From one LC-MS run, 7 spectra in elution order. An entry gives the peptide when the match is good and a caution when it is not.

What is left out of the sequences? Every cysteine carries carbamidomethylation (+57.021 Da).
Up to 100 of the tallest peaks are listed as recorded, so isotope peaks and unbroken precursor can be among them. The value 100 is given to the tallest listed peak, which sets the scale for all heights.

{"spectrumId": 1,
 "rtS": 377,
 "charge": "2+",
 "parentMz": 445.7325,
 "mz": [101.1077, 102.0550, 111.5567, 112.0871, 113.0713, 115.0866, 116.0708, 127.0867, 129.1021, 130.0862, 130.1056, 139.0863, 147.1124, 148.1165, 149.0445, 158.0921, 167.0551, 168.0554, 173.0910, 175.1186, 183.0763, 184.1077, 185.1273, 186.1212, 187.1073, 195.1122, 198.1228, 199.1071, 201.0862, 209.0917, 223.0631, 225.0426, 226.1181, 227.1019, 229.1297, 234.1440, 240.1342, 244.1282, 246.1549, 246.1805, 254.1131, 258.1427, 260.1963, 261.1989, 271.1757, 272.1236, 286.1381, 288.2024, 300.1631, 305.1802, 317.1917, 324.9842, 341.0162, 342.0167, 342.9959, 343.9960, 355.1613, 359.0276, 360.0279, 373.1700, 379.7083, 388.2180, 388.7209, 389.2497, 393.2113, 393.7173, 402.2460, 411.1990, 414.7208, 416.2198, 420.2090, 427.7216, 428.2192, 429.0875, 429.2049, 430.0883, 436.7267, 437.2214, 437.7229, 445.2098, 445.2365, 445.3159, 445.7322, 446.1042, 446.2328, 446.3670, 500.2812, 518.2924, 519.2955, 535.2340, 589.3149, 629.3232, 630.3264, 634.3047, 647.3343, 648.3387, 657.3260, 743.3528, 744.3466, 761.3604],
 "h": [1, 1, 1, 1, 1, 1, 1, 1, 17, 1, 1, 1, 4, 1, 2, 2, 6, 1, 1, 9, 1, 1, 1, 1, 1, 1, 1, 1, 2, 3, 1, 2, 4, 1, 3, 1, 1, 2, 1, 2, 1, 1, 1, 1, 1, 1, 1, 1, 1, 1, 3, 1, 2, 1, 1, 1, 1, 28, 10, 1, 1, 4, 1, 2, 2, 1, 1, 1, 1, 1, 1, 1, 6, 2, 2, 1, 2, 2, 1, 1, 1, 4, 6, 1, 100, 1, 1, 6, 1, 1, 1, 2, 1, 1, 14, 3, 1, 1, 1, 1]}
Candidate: DKEETLR
Match confidence: 95%
Could also be: n/a
Modified residues: none
Backbone bonds with an ion: 6 of 6
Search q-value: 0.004
Measured neutral mass: 889.450 Da
Peak assignments: 175.12 (y(1)); 288.20 (y(2)); 389.25 (y(3)); 518.29 (y(4)); 647.33 (y(5)); 388.22 (y(6)(2+)); 244.13 (b(2)); 373.17 (b(3)); 158.09 (y(1)-NH3); 271.18 (y(2)-NH3); 500.28 (y(4)-H2O); 629.32 (y(5)-H2O); 379.71 (y(6)-NH3(2+)); 226.12 (b(2)-H2O); 227.10 (b(2)-NH3); 355.16 (b(3)-H2O); 436.73 (precursor-H2O(2+)); 437.22 (precursor-NH3(2+)); 445.73 (precursor(2+)); 101.11 (imm K); 102.06 (imm E); 112.09 (imm R-NH3); 388.72 (y(6)(2+) M+1); 437.72 (precursor-NH3(2+) M+1); 519.30 (y(4) M+1); 630.33 (y(5)-H2O M+1); 648.34 (y(5) M+1)

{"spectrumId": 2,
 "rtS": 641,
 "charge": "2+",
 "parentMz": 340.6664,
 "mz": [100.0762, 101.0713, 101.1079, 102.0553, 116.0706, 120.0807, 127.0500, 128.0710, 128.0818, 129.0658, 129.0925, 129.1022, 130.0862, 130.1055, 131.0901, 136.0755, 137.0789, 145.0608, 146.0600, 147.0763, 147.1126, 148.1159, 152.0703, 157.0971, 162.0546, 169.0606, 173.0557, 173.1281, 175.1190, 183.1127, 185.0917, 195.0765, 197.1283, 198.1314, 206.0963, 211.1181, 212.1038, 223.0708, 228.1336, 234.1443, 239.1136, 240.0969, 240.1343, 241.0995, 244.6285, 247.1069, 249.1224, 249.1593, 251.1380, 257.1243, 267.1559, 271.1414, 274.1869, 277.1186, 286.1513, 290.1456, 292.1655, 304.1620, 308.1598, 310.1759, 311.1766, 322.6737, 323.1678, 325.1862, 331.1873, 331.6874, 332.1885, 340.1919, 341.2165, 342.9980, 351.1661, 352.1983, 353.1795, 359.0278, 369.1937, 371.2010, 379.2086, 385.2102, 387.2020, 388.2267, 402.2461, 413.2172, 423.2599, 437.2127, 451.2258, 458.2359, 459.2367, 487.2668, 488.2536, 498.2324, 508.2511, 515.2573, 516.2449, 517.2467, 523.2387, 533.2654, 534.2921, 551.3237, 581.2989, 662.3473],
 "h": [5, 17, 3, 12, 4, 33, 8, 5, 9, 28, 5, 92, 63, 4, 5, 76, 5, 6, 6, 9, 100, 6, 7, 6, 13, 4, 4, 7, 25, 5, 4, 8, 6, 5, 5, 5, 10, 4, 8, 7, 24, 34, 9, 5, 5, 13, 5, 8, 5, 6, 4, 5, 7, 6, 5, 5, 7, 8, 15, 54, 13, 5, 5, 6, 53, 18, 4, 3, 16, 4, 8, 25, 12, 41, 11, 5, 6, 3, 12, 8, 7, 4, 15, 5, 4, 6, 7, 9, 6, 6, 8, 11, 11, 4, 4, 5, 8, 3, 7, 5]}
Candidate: unknown
Measured neutral mass: 679.318 Da

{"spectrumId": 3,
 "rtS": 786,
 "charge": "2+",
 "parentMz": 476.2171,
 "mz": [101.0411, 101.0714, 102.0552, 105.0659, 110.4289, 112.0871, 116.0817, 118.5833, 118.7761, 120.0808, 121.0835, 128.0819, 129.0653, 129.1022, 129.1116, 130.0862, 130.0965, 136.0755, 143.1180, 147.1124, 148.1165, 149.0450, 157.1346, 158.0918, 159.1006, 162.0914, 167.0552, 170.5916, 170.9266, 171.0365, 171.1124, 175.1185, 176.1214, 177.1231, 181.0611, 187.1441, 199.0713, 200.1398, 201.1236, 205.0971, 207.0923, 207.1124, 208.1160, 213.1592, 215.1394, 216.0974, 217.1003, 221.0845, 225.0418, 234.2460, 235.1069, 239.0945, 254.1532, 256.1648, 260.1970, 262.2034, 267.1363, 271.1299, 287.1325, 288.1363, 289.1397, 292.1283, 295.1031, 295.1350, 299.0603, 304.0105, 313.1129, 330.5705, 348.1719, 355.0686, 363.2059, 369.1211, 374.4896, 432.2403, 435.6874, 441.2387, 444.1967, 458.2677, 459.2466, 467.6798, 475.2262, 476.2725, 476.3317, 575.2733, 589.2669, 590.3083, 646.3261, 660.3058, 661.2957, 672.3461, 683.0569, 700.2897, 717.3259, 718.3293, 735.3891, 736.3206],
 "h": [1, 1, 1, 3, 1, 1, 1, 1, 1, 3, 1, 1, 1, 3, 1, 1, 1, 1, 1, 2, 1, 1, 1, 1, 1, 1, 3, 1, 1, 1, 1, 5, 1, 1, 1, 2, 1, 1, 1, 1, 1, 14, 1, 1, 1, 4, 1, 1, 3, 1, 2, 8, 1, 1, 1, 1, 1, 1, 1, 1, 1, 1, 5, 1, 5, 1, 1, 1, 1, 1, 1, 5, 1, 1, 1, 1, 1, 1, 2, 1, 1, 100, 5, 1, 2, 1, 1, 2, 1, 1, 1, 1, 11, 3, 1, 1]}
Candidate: SFGANGQDR
Match confidence: 35%
Could also be: n/a
Measured neutral mass: 950.420 Da
Peak assignments: 175.12 (y(1)); 589.27 (y(5)); 295.14 (y(5)(2+)); 660.31 (y(6)); 717.33 (y(7)); 235.11 (b(2)); 292.13 (b(3)); 158.09 (y(1)-NH3); 207.11 (a(2)); 101.07 (imm Q); 112.09 (imm R-NH3); 120.08 (imm F); 129.11 (imm R); 121.08 (imm F M+1); 176.12 (y(1) M+1); 208.12 (a(2) M+1); 718.33 (y(7) M+1)

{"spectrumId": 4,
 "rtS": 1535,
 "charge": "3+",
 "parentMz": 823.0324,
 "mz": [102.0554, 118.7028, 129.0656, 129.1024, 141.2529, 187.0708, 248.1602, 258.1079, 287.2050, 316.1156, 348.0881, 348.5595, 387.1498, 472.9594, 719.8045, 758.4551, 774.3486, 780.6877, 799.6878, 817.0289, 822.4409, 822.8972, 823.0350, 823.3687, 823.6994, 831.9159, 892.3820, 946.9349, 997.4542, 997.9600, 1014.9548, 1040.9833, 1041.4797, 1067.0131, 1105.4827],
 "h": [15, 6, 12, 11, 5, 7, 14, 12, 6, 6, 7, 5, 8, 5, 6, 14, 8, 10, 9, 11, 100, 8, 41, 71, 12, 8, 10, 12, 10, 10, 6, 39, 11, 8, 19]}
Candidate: AGEESTDDAKVETNKEAGEEETK
Match confidence: 90%
Could also be: n/a
Modified residues: none
Backbone bonds with an ion: 8 of 22
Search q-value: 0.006
Measured neutral mass: 2466.075 Da
Peak assignments: 248.16 (y(2)); 892.38 (y(8)); 831.92 (y(15)(2+)); 946.93 (y(17)(2+)); 997.45 (y(18)(2+)); 1040.98 (y(19)(2+)); 1105.48 (y(20)(2+)); 129.07 (b(2)); 258.11 (b(3)); 387.15 (b(4)); 129.10 (y(1)-H2O); 817.03 (precursor-H2O(3+)); 823.04 (precursor(3+)); 187.07 (int GE); 316.12 (int GEE); 102.06 (imm E); 823.37 (precursor(3+) M+1); 823.70 (precursor(3+) M+2); 997.96 (y(18)(2+) M+1); 1041.48 (y(19)(2+) M+1)

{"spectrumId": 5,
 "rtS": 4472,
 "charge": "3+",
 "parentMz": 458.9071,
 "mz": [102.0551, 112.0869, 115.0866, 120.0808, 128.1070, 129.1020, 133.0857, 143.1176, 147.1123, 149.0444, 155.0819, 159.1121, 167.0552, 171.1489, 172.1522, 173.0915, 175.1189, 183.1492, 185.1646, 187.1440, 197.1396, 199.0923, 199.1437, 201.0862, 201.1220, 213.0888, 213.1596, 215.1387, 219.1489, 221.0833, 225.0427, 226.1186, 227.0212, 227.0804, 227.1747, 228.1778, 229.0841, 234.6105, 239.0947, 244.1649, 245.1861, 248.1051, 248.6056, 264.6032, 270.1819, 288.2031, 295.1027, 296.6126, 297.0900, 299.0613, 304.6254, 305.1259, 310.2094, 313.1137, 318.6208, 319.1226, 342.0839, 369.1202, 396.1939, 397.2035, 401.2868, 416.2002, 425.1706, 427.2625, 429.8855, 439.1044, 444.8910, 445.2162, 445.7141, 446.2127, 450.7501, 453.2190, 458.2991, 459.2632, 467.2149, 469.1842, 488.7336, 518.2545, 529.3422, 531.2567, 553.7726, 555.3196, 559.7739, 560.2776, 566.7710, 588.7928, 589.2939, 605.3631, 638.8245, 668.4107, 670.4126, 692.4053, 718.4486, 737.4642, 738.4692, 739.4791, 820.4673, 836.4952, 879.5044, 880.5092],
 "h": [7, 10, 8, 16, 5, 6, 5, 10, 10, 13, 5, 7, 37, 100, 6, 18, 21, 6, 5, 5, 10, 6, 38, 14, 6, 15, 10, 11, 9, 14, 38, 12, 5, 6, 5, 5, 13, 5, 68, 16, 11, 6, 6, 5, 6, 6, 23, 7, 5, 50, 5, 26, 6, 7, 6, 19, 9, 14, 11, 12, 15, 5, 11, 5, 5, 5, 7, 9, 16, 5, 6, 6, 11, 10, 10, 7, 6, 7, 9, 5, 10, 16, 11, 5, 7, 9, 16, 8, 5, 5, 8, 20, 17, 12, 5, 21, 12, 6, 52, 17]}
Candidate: no peptide assigned
Measured neutral mass: 1373.699 Da

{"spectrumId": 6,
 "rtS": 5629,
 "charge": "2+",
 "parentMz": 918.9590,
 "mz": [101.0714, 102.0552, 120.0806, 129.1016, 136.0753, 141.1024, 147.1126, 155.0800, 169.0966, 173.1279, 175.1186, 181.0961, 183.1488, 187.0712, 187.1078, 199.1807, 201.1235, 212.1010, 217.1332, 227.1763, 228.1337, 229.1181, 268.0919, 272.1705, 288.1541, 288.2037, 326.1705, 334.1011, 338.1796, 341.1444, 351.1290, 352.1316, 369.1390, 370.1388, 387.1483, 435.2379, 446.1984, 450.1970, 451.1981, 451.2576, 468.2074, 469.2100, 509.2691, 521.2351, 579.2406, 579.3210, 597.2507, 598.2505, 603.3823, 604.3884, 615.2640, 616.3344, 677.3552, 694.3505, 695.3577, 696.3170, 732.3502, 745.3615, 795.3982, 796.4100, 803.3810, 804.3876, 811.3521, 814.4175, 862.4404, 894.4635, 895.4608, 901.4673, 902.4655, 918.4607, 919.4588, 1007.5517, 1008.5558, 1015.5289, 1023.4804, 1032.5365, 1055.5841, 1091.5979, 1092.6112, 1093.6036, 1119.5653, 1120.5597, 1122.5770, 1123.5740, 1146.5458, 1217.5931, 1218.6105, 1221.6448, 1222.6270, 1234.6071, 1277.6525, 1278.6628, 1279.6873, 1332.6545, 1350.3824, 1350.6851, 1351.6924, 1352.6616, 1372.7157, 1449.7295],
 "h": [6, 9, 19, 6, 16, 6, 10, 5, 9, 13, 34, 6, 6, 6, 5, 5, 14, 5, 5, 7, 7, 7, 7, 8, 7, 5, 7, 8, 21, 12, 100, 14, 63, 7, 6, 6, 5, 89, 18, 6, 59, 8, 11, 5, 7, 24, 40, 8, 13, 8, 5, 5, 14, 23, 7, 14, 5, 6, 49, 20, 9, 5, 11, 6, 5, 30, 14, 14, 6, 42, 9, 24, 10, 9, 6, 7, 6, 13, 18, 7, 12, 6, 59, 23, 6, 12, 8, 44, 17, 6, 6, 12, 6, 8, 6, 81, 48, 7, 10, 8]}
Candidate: unassigned
Measured neutral mass: 1835.903 Da

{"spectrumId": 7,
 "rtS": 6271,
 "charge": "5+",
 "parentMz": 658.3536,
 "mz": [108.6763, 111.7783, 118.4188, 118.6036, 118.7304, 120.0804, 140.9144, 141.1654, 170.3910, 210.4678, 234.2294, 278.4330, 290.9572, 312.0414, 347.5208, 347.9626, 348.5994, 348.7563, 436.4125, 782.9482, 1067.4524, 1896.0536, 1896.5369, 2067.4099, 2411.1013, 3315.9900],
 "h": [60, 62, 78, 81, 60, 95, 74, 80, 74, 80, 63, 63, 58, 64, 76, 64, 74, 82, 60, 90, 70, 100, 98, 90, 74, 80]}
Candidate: no peptide assigned
Measured neutral mass: 3286.732 Da

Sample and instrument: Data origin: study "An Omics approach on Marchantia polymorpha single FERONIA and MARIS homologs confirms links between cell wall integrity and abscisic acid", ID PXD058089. Sample species: Marchantia polymorpha. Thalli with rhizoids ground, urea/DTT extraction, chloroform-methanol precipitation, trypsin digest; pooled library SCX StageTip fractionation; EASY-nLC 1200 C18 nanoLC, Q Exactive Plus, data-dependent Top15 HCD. Sample conditions: run type: fraction series; material: thallus with rhizoids; pooled conditions: Tak-1, Tak-2, Mpfer-1, Mpmri-1; extract: strong cation exchange fractionation; fraction: SCX fraction 5. Peptides were generated by digestion with trypsin. The spectra come from Q Exactive Plus, and fragmentation was by HCD.